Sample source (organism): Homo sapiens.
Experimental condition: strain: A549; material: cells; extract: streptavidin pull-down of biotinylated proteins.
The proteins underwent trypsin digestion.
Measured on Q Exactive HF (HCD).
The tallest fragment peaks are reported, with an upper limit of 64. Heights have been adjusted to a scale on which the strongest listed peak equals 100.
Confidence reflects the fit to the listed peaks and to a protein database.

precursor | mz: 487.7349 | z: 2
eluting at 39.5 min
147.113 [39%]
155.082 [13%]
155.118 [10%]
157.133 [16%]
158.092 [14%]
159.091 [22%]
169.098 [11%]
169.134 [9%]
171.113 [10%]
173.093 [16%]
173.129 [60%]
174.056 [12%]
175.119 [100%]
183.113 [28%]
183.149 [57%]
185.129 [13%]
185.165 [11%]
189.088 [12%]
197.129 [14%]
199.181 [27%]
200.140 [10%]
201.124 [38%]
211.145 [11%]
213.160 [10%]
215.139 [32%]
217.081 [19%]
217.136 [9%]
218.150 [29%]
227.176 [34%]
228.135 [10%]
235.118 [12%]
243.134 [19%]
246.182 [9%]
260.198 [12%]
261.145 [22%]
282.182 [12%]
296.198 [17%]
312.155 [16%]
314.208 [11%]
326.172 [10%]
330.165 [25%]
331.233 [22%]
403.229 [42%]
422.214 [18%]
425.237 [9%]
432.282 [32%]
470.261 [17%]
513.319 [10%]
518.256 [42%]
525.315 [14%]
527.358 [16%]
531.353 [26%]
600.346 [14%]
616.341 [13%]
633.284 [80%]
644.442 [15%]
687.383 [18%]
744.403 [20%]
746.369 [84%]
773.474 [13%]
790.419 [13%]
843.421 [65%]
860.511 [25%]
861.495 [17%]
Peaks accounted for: {"175.119": "y1 +R", "403.229": "y3 +LD", "518.256": "y4 +D", "633.284": "y5 +D", "746.369": "y6 +L", "843.421": "y7 +P", "422.214": "y7^2", "158.092": "y1-NH3", "326.172": "int(PLD)"}
First choice: MPLDDLDR - high, 99%
Elemental formula: C40H67N11O15S | Calculated monoisotopic mass: 973.4539 Da | Precursor mass error: +1.4 ppm | Explained intensity: 31% | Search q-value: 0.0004 | Organism: Homo sapiens | Neutral mass: 973.455 Da